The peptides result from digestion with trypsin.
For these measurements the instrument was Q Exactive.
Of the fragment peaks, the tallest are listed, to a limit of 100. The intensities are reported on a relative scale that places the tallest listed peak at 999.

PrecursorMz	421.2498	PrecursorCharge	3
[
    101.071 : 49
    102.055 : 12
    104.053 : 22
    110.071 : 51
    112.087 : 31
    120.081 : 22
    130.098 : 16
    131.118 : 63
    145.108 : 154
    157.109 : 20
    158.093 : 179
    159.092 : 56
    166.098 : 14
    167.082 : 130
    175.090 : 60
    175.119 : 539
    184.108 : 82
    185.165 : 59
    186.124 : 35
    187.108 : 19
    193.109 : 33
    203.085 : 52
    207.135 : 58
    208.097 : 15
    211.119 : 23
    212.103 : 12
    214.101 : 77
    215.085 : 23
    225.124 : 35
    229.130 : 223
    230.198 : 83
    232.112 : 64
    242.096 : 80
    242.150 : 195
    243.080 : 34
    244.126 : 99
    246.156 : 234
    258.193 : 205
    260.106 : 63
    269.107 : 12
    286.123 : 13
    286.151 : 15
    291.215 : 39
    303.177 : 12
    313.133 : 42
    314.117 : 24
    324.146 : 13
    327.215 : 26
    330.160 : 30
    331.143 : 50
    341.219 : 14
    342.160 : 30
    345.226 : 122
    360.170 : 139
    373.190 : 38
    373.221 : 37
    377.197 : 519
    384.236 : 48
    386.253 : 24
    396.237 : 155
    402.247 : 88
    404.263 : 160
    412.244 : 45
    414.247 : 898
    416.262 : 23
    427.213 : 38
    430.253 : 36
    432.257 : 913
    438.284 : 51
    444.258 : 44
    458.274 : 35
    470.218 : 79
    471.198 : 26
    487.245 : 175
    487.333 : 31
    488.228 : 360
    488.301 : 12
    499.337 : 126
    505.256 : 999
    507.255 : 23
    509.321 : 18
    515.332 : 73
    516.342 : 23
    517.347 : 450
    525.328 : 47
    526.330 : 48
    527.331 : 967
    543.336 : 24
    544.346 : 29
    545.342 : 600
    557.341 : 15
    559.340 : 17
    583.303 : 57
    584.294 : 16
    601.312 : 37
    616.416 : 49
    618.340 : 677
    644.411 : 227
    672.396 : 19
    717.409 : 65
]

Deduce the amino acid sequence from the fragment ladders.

The neutral mass of the precursor (m/z 421.2498, 3+) is 1260.728 Da.

y series read C-terminus first; origin at water plus a proton (19.018):
y1 175.119: +156.101 = R
y2 246.156: +71.037 = A
y3 377.197: +131.041 = M
y4 505.256: +128.059 = Q
y5 618.340: +113.084 = L/I
y6 717.409: +99.069 = V
From the last y ion to the whole peptide (MH+): 544.33 = a gap (residues unknown)

Stepping through the b ions from the N-terminus, beginning from a proton (1.007):
b1 258.193: +257.186 = L/I with the terminal +144.10
b2 345.226: +87.033 = S
b3 432.257: +87.031 = S
b4 545.342: +113.085 = L/I
b5 644.411: +99.069 = V

matched_peptide = (itraq4)-LSSLVIQMAR; calculated_mass = 1260.735 Da. The mass differences alone cannot distinguish L from I.

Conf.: 0.99
Matched peaks: 175.119 y1; 246.156 y2; 377.197 y3; 505.256 y4; 618.340 y5; 717.409 y6; 258.193 b1; 345.226 b2; 432.257 b3; 545.342 b4; 644.411 b5; 157.109 y1-18; 158.093 y1-17; 229.130 y2-17; 360.170 y3-17; 487.245 y4-18; 488.228 y4-17; 601.312 y5-17; 327.215 b2-18; 414.247 b3-18; 527.331 b4-18; 230.198 a1; 404.263 a3; 517.347 a4; 616.416 a5; 175.090 internal-MA-28; 203.085 internal-MA; 232.112 internal-QM-28; 242.150 internal-IQ; 260.106 internal-QM; 331.143 internal-QMA; 341.219 internal-VIQ; 373.190 internal-IQM; 101.071 imm Q; 104.053 imm M; 112.087 imm R-17; 145.108 intact tag